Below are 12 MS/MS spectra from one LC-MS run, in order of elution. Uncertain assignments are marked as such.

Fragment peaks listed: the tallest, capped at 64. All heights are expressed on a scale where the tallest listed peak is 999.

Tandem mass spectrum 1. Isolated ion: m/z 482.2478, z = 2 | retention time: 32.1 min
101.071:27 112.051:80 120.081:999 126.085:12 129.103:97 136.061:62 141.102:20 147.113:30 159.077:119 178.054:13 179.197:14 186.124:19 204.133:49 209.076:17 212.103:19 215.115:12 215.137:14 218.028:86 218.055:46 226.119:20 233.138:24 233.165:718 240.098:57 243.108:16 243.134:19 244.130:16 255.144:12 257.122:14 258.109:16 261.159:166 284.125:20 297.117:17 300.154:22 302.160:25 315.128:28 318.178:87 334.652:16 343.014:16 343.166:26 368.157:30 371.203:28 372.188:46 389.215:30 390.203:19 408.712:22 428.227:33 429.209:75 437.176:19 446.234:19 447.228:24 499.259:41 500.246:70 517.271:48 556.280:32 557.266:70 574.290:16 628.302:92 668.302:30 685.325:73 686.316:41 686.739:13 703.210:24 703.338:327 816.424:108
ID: FLE[Carbamidomethyl]QQNK, 0.50 / FLEQQNK[Carbamidomethyl], 0.15
The fragments leave the site open.
Measured neutral mass: 962.481 Da
Fragment annotation for the leading candidate: 147.113 y1, 389.215 y3, 517.271 y4, 816.424 y6, 408.712 y6 2+, 261.159 b2, 447.228 b3, 703.338 b5, 129.103 y1-H2O, 244.130 y2-NH3, 371.203 y3-H2O, 372.188 y3-NH3, 499.259 y4-H2O, 500.246 y4-NH3, 343.166 y5-H2O 2+, 429.209 b3-H2O, 557.266 b4-H2O, 685.325 b5-H2O, 686.316 b5-NH3, 233.165 a2, 215.115 int QN-CO, 243.108 int QN, 257.122 int QQ, 297.117 int E[Carbamidomethyl]Q-H2O, 300.154 int LE[Carbamidomethyl], 315.128 int E[Carbamidomethyl]Q, 101.071 imm(Q), 120.081 imm(F)

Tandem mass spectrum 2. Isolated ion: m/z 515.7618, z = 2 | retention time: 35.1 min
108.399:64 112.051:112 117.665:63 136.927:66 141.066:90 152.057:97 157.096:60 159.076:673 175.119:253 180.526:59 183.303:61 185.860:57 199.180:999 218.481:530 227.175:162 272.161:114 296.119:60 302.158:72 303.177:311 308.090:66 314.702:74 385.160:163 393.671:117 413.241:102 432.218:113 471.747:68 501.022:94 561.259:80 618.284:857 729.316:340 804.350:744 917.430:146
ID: LLE[Carbamidomethyl]GEEQR, 0.75
Measured neutral mass: 1029.509 Da
Fragment annotation: 175.119 y1, 303.177 y2, 432.218 y3, 561.259 y4, 618.284 y5, 804.350 y6, 917.430 y7, 227.175 b2, 413.241 b3, 393.671 y6-H2O 2+, 199.180 a2

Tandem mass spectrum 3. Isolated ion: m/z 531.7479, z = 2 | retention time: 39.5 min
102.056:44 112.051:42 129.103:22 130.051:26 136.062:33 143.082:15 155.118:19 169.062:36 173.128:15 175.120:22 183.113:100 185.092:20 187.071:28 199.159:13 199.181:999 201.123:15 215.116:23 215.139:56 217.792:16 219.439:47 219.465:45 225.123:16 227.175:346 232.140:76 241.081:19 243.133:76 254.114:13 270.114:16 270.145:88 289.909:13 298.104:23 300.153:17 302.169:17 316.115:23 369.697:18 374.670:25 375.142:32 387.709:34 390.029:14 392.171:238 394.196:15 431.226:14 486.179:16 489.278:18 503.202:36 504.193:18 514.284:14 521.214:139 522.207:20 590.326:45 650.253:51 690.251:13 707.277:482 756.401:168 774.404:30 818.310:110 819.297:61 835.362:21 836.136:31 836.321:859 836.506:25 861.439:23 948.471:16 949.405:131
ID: not identified
Measured neutral mass: 1061.481 Da

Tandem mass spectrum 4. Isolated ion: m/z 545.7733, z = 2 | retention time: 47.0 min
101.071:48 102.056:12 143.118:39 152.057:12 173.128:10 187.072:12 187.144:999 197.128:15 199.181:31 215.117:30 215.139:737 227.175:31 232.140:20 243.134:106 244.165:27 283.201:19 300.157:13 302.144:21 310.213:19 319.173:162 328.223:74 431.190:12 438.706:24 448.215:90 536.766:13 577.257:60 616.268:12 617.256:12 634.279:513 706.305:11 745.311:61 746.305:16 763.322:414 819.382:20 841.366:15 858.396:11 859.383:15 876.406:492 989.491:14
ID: no reliable match
Measured neutral mass: 1089.532 Da

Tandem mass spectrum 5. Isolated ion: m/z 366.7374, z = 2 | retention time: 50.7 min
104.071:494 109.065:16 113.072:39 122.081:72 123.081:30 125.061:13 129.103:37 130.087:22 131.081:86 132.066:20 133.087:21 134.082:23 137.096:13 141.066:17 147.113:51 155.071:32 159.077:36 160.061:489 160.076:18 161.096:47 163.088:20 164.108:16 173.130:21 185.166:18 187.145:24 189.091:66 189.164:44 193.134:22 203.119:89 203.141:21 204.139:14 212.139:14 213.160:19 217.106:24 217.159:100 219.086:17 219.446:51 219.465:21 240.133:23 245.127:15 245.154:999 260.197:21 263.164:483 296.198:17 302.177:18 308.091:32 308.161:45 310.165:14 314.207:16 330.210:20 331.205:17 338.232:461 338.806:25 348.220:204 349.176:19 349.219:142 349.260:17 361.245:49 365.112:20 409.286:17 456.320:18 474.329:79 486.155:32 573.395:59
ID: GTVLTIK selected as M+1, 0.85
Modifications: none
Formula: C33H62N8O10
Calculated monoisotopic mass: 730.4589 Da
Share of listed intensity explained: 10%
Cleavages seen: 5 of 6
Protein's organism: Homo sapiens
Measured neutral mass: 731.460 Da (M+1 peak)
Fragment annotation: 147.113 y1, 260.197 y2, 361.245 y3, 474.329 y4, 573.395 y5, 159.077 b2, 129.103 y1-H2O, 130.087 y1-NH3, 456.320 y4-H2O, 141.066 b2-H2O, 240.133 b3-H2O, 131.081 a2

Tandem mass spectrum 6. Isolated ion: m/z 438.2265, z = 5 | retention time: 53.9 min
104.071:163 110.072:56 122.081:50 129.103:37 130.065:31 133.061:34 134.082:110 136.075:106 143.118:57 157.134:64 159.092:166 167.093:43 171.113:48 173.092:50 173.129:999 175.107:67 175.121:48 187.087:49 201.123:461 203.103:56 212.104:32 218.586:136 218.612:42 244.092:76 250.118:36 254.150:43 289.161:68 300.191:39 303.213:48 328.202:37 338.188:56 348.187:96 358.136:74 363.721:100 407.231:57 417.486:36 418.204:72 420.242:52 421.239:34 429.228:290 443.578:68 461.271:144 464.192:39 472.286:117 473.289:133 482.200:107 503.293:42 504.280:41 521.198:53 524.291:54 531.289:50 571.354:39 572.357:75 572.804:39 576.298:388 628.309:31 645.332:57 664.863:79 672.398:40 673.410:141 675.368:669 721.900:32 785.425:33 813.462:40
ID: DQNYPGAIAIHH[Carbamidomethyl]PNVAEKR, 0.30 / DQNYPGAIAIH[Carbamidomethyl]HPNVAEKR, 0.10
The fragments leave the site open.
Measured neutral mass: 2186.096 Da
Fragment annotation for the leading candidate: 175.121 y1, 303.213 y2, 503.293 y4, 813.462 y7, 407.231 y7 2+, 504.280 y8 2+, 572.804 y9 2+, 664.863 y11 2+, 443.578 y11 3+, 785.425 y14 2+, 244.092 b2, 358.136 b3, 521.198 b4, 110.072 imm(H), 136.075 imm(Y)

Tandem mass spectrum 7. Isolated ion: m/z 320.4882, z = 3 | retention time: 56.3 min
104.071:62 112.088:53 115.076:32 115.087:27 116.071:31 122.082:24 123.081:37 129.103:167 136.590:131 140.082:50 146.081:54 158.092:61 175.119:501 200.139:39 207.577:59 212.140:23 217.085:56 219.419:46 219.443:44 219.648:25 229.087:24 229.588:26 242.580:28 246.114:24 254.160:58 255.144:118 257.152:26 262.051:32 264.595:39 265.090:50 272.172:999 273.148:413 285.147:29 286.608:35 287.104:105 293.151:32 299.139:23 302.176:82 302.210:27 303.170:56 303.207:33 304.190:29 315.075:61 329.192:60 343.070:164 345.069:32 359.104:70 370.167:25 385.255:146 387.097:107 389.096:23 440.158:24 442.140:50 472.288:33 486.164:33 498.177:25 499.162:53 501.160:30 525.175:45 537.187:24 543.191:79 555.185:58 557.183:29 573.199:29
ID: not identified
Measured neutral mass: 958.443 Da

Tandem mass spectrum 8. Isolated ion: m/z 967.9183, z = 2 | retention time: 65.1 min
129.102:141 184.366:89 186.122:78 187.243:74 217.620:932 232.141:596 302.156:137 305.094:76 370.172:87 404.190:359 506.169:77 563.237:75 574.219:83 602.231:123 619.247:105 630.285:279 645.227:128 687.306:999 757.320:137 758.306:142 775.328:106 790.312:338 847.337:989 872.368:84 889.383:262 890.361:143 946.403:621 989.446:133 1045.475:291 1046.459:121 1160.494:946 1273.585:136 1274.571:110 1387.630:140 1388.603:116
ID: GVSGSC[Carbamidomethyl]NIDVVC[Carbamidomethyl]PE[Carbamidomethyl]GDGR, 0.70
Measured neutral mass: 1933.822 Da
Fragment annotation: 232.141 y2, 404.190 y4, 687.306 y6, 847.337 y7, 946.403 y8, 1045.475 y9, 1160.494 y10, 1273.585 y11, 1387.630 y12, 890.361 b9, 370.172 b5-H2O, 645.227 b7-NH3, 129.102 a2, 305.094 int GSC[Carbamidomethyl]

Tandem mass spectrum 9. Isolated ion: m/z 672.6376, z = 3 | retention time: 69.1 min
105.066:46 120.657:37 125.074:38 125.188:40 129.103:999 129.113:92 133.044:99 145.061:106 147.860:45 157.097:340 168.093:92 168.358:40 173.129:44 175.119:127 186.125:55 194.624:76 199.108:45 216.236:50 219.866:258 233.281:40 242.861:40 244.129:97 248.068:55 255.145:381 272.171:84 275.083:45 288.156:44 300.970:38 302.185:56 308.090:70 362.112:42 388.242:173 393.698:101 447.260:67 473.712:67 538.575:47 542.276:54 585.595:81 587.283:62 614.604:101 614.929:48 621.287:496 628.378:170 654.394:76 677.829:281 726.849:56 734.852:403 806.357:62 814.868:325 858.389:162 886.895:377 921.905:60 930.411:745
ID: GVSGSC[Carbamidomethyl]NID[Dehydrated]VVC[Carbamidomethyl]PEGDGRR, 0.85
Modifications: carbamidomethylation on C6, dehydration on D9 and carbamidomethylation on C12
Formula: C79H130N28O30S2
Calculated monoisotopic mass: 2014.8949 Da
Share of listed intensity explained: 71%
Cleavages seen: 11 of 18
Protein's organism: Achromobacter lyticus
Measured neutral mass: 2014.891 Da
Fragment annotation: 175.119 y1, 388.242 y3, 194.624 y3 2+, 393.698 y7 2+, 473.712 y8 2+, 621.287 y11 2+, 677.829 y12 2+, 734.852 y13 2+, 814.868 y14 2+, 858.389 y15 2+, 886.895 y16 2+, 930.411 y17 2+, 157.097 b2, 244.129 b3, 542.276 y5-H2O, 806.357 y14-NH3 2+, 921.905 y17-NH3 2+, 129.103 a2, 145.061 int SG, 248.068 int SC[Carbamidomethyl], 275.083 int C[Carbamidomethyl]N, 362.112 int SC[Carbamidomethyl]N, 129.113 imm(R), 133.044 imm(C(cam))

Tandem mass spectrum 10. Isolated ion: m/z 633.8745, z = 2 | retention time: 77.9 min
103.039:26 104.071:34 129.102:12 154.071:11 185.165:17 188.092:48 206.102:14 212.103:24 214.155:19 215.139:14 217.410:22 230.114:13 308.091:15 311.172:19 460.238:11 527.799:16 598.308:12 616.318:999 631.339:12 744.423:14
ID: IVPNVLLE[Carbamidomethyl]QGK, 0.35
Measured neutral mass: 1265.734 Da
Fragment annotation: 631.339 y5, 744.423 y6, 527.799 y9 2+, 129.102 y1-H2O, 185.165 a2

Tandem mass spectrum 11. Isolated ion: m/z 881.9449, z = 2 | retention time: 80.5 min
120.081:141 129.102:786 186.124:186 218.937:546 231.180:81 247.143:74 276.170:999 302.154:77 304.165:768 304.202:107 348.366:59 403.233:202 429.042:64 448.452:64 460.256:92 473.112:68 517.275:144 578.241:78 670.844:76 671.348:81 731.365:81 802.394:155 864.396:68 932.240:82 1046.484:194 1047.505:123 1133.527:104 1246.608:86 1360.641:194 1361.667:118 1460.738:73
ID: [Carbamidomethyl]-VFVGGLSPDTSEEQIK, 0.40
Measured neutral mass: 1761.875 Da
Fragment annotation: 1046.484 y9, 1133.527 y10, 1360.641 y13, 304.165 b2, 403.233 b3, 460.256 b4, 517.275 b5, 1246.608 b12, 129.102 a1, 276.170 a2, 247.143 int FV, 120.081 imm(F)

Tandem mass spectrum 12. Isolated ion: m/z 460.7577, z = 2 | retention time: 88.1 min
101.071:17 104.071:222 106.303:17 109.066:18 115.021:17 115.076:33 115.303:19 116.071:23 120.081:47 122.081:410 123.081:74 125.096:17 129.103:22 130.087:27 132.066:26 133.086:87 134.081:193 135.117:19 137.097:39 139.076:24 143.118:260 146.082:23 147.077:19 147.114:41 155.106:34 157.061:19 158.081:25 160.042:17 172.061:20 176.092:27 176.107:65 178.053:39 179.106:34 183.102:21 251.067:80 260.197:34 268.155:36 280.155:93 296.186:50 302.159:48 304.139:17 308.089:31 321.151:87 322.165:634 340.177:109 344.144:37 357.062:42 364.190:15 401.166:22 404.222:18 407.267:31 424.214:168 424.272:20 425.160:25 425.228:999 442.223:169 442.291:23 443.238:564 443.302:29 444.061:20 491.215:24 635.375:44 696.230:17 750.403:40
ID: [Carbamidomethyl]-LDDLFLK, 0.40
Measured neutral mass: 919.501 Da
Fragment annotation: 147.114 y1, 260.197 y2, 407.267 y3, 635.375 y5, 750.403 y6, 401.166 b3, 129.103 y1-H2O, 130.087 y1-NH3, 143.118 a1, 120.081 imm(F)

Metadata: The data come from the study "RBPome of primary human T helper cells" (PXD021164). organism=Homo sapiens. The study maps RNA-binding proteins (the RBPome) of primary T helper cells by UV crosslinking followed by oligo-dT RNA interactome capture and orthogonal organic phase separation. This human RNA interactome capture subset compares UV-crosslinked with non-crosslinked CD4+ T cell blasts cultured under TH0 conditions from separate donors, plus one induced regulatory T cell sample. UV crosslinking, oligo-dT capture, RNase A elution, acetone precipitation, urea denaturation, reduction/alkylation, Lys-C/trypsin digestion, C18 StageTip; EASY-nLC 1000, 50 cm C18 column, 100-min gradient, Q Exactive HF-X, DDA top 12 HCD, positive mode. Sample conditions: material: CD4+ T helper cells (TH0 culture); treatment: no UV crosslinking; extract: oligo-dT RNA interactome capture eluate, RNase treated. The proteins were cleaved with trypsin. Fragmentation: HCD.